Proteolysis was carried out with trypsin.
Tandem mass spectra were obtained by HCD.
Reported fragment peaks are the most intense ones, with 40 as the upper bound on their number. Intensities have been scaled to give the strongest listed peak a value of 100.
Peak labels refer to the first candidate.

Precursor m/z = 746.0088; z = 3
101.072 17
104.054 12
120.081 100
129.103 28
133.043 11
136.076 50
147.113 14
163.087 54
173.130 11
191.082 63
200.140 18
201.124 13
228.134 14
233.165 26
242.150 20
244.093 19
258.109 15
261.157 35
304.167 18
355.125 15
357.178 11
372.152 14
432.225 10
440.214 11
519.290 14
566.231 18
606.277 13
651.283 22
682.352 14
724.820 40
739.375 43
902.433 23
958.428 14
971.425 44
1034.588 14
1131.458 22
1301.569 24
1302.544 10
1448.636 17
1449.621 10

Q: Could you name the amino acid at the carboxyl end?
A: Lysine, symbol K.

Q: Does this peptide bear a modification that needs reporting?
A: Affirmative: carbamylation on the N-terminus and carbamidomethylation on C10.

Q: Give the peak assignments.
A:
mz,ion
147.11,y1+
261.16,y2+
606.28,y5+
971.43,y8+
1131.46,y9+
566.23,y9++
1301.57,y11+
651.28,y11++
1448.64,y12+
724.82,y12++
191.08,b1+
304.17,b2+
432.23,b3+
129.10,y1-H2O+
958.43,y16-NH3++
163.09,a1+
200.14,int. NI-CO
228.13,int. NI
242.15,int. IQ
244.09,int. EN
258.11,int. QE
357.18,int. ENI
372.15,int. QEN
101.07,immonium Q
104.05,immonium M
120.08,immonium F
133.04,immonium C(cam)

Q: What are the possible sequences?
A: [Carbamyl]-FIQENIFGIC[Carbamidomethyl]PHMTEDNK
Confidence in the match: probable